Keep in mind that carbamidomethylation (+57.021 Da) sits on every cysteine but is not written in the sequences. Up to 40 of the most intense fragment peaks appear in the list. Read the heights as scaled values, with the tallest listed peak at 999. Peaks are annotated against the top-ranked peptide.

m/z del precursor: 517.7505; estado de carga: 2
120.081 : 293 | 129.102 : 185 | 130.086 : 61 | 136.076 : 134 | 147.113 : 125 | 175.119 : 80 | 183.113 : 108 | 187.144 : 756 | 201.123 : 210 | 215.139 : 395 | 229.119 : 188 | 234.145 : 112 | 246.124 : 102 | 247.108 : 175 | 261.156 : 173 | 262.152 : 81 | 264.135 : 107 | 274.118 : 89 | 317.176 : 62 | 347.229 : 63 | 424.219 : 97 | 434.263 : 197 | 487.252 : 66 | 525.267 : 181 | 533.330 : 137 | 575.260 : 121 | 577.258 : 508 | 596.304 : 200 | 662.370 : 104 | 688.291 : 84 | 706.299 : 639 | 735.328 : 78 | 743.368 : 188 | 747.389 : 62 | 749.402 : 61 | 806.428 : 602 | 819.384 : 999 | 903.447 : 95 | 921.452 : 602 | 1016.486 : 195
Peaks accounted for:
m/z 147.113: y1
m/z 261.156: y2
m/z 424.219: y3
m/z 525.267: y4
m/z 596.304: y5
m/z 743.368: y6
m/z 129.102: y1-18
m/z 130.086: y1-17
m/z 274.118: b2-18
m/z 264.135: a2
m/z 120.081: immonium F
m/z 136.076: immonium Y
Matches:
#1 QYFATYNK - high
Mods: none; Chemical formula: C49H67N11O14; Calculated monoisotopic mass: 1033.4869 Da; Error: -0.4 ppm; Explained intensity: 21%; Bonds covered: 6 of 7
Another precursor seems to contribute: LDGSEVSLSK, charge 2, m/z 517.77; its peaks: b2 229.119, y2 234.145, y3 347.229, y4 434.263, y5 533.330, y6 662.370, y7 749.402, y8 806.428, y9 921.452

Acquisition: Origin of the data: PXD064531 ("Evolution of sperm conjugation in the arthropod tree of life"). Experimental condition: organism: Cuerna striata; material: spermatostyles (pooled from several males); extract: SDS-PAGE gel slice, in-gel tryptic digest; fraction: gel slice 2. Peptides were produced with trypsin as the protease. Tandem mass spectra were obtained on Orbitrap Fusion Lumos.